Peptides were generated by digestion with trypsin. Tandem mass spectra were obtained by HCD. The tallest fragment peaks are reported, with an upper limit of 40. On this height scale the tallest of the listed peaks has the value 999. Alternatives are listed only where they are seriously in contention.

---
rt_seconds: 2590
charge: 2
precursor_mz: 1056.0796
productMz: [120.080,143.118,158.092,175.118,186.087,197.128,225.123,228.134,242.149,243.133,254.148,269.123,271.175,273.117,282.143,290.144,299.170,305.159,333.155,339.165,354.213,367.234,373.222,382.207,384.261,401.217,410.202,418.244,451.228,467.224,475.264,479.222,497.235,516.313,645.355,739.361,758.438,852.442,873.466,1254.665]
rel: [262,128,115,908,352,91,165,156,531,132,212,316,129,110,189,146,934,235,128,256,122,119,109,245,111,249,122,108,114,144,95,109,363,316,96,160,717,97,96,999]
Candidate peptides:
  IQGIGAGFIPGNLDLELIDR, probable
PTMs: none
Chemical formula: C95H155N25O29
Monoisotopic mass: 2110.1423 Da
Explained intensity: 74%
Bonds covered: 9 of 19
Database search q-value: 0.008
Ion assignments: {"1254.665": "y11+", "299.170": "b3+", "175.118": "y1+", "758.438": "y6+", "242.149": "b2+", "497.235": "int(PGNLD)", "186.087": "int(QG)", "516.313": "y4+", "269.123": "int(PGN)", "120.080": "F immonium", "382.207": "int(IPGN)", "282.143": "b3-NH3+", "225.123": "b2-NH3+", "228.134": "int(NL)", "290.144": "y2+", "243.133": "int(LE)", "271.175": "a3+", "333.155": "int(GAGF)", "158.092": "y1-NH3+", "273.117": "y2-NH3+", "645.355": "y5+", "873.466": "y7+"}